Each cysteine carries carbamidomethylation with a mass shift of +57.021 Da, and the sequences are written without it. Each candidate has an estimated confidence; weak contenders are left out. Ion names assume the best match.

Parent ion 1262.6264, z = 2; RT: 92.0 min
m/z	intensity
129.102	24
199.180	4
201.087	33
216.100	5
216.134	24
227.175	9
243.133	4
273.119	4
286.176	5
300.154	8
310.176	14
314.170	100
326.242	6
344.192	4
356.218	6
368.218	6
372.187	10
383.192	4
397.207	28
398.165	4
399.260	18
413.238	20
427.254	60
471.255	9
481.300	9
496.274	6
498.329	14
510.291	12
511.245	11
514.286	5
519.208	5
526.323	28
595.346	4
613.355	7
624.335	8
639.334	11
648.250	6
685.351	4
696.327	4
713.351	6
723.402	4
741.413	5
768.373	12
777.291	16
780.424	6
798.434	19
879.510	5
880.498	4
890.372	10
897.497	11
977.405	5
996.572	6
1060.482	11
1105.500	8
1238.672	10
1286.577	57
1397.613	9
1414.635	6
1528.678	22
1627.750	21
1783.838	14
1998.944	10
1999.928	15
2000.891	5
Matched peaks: 310.18 (y2), 397.21 (y3), 510.29 (y4), 639.33 (y5), 768.37 (y6), 1060.48 (y8), 1286.58 (y10), 1414.64 (y11), 1528.68 (y12), 1627.75 (y13), 1783.84 (y15), 201.09 (b2), 314.17 (b3), 427.25 (b4), 526.32 (b5), 613.36 (b6), 741.41 (b7), 798.43 (b8), 897.50 (b9), 996.57 (b10), 1238.67 (b12), 1397.61 (y11-NH3), 595.35 (b6-H2O), 723.40 (b7-H2O), 780.42 (b8-H2O), 286.18 (a3), 399.26 (a4), 498.33 (a5), 199.18 (int LL-CO), 216.10 (int SQ), 216.13 (int SK), 227.18 (int LL), 243.13 (int EL), 273.12 (int SQG), 326.24 (int LLV), 356.22 (int ELL), 372.19 (int VSQG), 519.21 (int PEYE), 648.25 (int PEYEE), 777.29 (int PEYEEE)
Best hit: AELLVSQGVVNQPEYEEEISKY (0.99)
Precursor error: +0.1 ppm; Explained intensity: 77%; Bonds covered: 17 of 21; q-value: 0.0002; Precursor neutral mass: 2523.238 Da; Residues the ladder does not order: A1-E2, P13-E14, Y15-E16, K21-Y22

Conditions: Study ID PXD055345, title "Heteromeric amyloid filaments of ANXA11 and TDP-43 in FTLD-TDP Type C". Source organism: Homo sapiens. Sample details: material: prefrontal cortex, sarkosyl-insoluble filament extract; clinical group: FTLD-TDP type C; extract: sarkosyl-insoluble, chymotrypsin digest; fraction: 2. Proteins were digested with chymotrypsin. The spectra come from Q Exactive Plus, and fragmentation was by HCD.